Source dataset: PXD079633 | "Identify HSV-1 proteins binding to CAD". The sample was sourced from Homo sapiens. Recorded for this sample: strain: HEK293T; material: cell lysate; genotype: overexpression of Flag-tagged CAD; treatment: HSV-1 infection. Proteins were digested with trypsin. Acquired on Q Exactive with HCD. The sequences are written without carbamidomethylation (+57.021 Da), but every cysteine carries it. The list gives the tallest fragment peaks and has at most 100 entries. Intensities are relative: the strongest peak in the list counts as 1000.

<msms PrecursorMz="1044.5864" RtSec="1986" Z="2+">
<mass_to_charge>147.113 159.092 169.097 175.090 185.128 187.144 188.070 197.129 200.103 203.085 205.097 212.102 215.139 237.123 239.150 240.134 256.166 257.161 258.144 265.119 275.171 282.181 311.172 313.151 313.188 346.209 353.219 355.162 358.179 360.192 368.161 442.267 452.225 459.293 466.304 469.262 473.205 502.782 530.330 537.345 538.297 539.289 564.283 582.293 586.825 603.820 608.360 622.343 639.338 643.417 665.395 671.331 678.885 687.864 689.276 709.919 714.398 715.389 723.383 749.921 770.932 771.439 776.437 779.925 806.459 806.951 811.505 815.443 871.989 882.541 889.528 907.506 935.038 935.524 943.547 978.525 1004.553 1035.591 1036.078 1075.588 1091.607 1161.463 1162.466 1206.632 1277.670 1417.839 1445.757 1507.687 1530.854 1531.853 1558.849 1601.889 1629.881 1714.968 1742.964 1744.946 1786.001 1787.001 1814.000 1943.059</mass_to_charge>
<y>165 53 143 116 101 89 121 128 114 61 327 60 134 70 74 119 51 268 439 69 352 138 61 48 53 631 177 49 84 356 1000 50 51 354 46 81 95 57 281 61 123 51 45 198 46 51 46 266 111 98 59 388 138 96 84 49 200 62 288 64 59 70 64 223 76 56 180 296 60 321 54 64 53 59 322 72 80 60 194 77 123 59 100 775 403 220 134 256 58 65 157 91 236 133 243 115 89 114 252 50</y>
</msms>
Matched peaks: [(147.113, "y1 +K"), (275.171, "y2 +Q"), (346.209, "y3 +A"), (459.293, "y4 +L"), (530.330, "y5 +A"), (643.417, "y6 +L"), (811.505, "y8 +PA"), (882.541, "y9 +A"), (1417.839, "y14"), (943.547, "y18++"), (203.085, "b2 +AM"), (671.331, "b6"), (978.525, "b9 +PPI"), (1091.607, "b10 +I"), (1206.632, "b11 +D"), (603.820, "b11++"), (1277.670, "b12 +A"), (639.338, "b12++"), (687.864, "b13++ +P"), (1445.757, "b14 +A"), (723.383, "b14++"), (1558.849, "b15 +L"), (779.925, "b15++"), (1629.881, "b16 +A"), (815.443, "b16++"), (1742.964, "b17 +L"), (871.989, "b17++"), (1814.000, "b18 +A"), (907.506, "b18++"), (257.161, "y2-H2O"), (258.144, "y2-NH3"), (442.267, "y4-NH3"), (935.038, "y18-NH3++"), (175.090, "a2"), (1530.854, "a15"), (1601.889, "a16"), (1714.968, "a17"), (1786.001, "a18"), (1035.591, "parent-H2O++"), (1036.078, "parent-NH3++"), (169.097, "AP internal"), (185.128, "AL internal"), (200.103, "AQ internal"), (212.102, "PN internal"), (240.134, "APA internal"), (256.166, "ALA internal"), (282.181, "PAL internal"), (313.151, "PNT internal"), (313.188, "LAQ internal"), (353.219, "APAL internal"), (355.162, "DAPA internal"), (466.304, "PALAL internal"), (1531.853, "a15 13C"), (1787.001, "a18 13C")]
Match: AMPNTRPPIIDAPALALAQK - secure
Modifications: none; Molecular formula: C93H158N26O26S; Monoisotopic mass: 2087.1561 Da; Precursor mass error: +1.0 ppm; Intensity explained: 64%; Protein: Multifunctional protein CAD (CAD, P27708); Protein positions: 1502-1521; Protein's organism: Homo sapiens; Neutral mass: 2087.158 Da; Order not shown by the fragments: A1-M2, P3-R6, P7-I9